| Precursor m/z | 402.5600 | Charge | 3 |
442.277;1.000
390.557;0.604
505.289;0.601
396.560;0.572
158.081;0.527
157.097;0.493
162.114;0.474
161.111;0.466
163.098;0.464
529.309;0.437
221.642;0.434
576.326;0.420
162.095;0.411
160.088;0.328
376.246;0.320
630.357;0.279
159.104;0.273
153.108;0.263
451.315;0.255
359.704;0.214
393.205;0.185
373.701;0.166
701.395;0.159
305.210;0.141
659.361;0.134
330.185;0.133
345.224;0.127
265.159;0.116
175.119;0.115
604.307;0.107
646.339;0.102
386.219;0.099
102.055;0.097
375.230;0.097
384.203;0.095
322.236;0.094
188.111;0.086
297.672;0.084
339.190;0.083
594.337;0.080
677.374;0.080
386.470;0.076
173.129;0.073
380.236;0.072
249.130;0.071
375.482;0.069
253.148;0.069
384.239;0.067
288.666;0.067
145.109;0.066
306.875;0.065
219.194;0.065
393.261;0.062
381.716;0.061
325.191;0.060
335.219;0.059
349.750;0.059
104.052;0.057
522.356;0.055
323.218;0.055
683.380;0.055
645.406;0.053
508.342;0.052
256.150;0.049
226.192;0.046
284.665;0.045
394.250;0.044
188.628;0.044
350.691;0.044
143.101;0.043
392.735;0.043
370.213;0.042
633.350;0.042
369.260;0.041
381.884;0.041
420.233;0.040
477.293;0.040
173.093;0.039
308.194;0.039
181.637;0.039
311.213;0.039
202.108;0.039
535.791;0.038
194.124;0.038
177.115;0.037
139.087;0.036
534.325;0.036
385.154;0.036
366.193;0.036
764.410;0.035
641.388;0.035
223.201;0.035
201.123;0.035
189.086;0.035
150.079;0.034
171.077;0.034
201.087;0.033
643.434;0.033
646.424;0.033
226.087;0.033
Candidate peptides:
1. [iTRAQ8plex]-AEATSPGLR	fairly confident
Modified residues: an iTRAQ 8-plex tag on the N-terminus | Molecular formula: C44[13C]7H88N15[15N]O17 | Error: -11.3 ppm | Matched intensity: 37% | Bonds covered: 7 of 8
What each peak is: 102.055 (immonium E); 175.119 (y1); 221.642 (y4^2+); 256.150 (y5-H2O^2+); 265.159 (y5^2+); 305.210 (whole tag); 345.224 (y3); 376.246 (b1); 396.560 (p-H2O^3+); 442.277 (y4); 477.293 (a2); 505.289 (b2); 529.309 (y5); 576.326 (b3); 630.357 (y6); 659.361 (b4-H2O); 677.374 (b4); 683.380 (y7-H2O); 701.395 (y7); 764.410 (b5)

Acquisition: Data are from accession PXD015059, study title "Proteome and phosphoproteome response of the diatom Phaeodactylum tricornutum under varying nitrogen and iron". Sample: Phaeodactylum tricornutum. Sample conditions: material: cells. Digestion protease: trypsin. The experiment used LTQ Orbitrap Velos as its mass spectrometer.